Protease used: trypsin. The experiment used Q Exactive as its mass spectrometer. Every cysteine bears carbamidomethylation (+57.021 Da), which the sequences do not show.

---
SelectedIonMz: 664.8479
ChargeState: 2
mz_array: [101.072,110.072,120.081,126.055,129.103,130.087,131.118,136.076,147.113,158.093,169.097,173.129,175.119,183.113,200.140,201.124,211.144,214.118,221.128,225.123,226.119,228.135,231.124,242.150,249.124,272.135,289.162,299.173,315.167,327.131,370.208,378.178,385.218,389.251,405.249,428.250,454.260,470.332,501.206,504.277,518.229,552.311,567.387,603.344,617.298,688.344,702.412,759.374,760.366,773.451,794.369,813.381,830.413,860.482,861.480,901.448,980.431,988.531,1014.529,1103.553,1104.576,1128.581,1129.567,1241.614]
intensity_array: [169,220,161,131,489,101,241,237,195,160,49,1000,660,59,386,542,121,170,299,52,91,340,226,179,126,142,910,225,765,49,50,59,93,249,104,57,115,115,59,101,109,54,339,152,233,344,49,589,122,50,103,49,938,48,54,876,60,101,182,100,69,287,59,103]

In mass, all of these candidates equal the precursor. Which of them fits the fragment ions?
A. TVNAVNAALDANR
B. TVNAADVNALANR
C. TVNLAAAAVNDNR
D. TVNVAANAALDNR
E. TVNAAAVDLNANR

The answer is TVNLAAAAVNDNR, option C. b and y ions matched in the spectrum: 6 for A, 6 for B, 13 for C, 6 for D and 6 for E.

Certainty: confident, 99%
Fragment matches:
158.093 y1-NH3
173.129 a2
175.119 y1
183.113 b2-H2O
200.140 internal NL-CO
201.124 b2
214.118 internal VN
228.135 internal NL
242.150 internal AAV
272.135 y2-NH3
289.162 y2
299.173 internal NLA
315.167 b3
370.208 internal NLAA
428.250 b4
501.206 y4-NH3
518.229 y4
552.311 b6-H2O
617.298 y5
688.344 y6
759.374 y7
813.381 y8-NH3
830.413 y8
901.448 y9
1014.529 y10
1128.581 y11